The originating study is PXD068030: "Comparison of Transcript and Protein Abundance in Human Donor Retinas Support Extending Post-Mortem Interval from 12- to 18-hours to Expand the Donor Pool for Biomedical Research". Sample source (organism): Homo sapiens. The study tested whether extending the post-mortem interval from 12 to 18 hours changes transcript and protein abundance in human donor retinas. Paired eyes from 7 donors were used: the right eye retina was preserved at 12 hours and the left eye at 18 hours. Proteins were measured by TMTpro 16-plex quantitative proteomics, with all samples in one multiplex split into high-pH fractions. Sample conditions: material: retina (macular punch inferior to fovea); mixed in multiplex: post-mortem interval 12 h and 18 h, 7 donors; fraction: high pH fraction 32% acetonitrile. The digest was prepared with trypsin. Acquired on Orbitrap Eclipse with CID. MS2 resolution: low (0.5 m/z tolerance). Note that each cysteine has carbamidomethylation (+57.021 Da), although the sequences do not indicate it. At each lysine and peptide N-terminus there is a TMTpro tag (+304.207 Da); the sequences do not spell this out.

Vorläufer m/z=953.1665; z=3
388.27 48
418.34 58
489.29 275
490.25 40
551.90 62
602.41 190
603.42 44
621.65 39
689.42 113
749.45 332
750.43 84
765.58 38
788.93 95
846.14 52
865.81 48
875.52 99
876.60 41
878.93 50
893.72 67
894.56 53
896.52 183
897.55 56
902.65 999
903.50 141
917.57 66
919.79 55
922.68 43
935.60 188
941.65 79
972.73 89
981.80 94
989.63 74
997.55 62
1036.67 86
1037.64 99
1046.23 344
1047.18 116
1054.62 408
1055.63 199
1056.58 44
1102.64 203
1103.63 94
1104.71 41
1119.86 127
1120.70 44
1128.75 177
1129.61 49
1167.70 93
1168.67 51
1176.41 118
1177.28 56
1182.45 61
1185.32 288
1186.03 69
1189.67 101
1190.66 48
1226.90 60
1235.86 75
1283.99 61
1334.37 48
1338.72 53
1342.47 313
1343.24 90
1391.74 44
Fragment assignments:
y3	388.27
b1	418.34
y4	489.29
y4 M+1	490.25
y5	602.41
y5 M+1	603.42
b4	689.42
y6	749.45
y6 M+1	750.43
b12(2+)	788.93
b13(2+)	846.14
b5	875.52
b5 M+1	876.60
y7	896.52
y7 M+1	897.55
b14(2+)	902.65
b16-H2O(2+)	972.73
b16(2+)	981.80
b6	989.63
y8	997.55
y9-H2O	1036.67
y9-NH3	1037.64
b17-H2O(2+)	1046.23
y9	1054.62
y9 M+1	1055.63
b7	1102.64
b7 M+1	1103.63
b18-H2O(2+)	1119.86
b18(2+)	1128.75
y10	1167.70
y10 M+1	1168.67
b19-H2O(2+)	1176.41
b19(2+)	1185.32
b8	1189.67
b8 M+1	1190.66
b20(2+)	1235.86
y12	1338.72
b22(2+)	1342.47
b10	1391.74
ID: IN(deam)GVWNLSSDQGNLGTFFITNVR, probability 95%
PTMs: deamidation on N2
Chemical formula: C122[13C]7H198N32[15N]2O39
Theoretical neutral mass: 2856.4731 Da
Precursor error: +1.6 ppm
Share of listed intensity explained: 78%
Bonds covered: 18 of 22
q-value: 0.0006
Source protein: BBSome complex member BBS5 (BBS5, Q8N3I7)
Position in protein: 164-186
Taxon: Homo sapiens
Observed mass: 2856.478 Da
Residues whose order the peaks leave open: N2-V4, S9-D10, N21-V22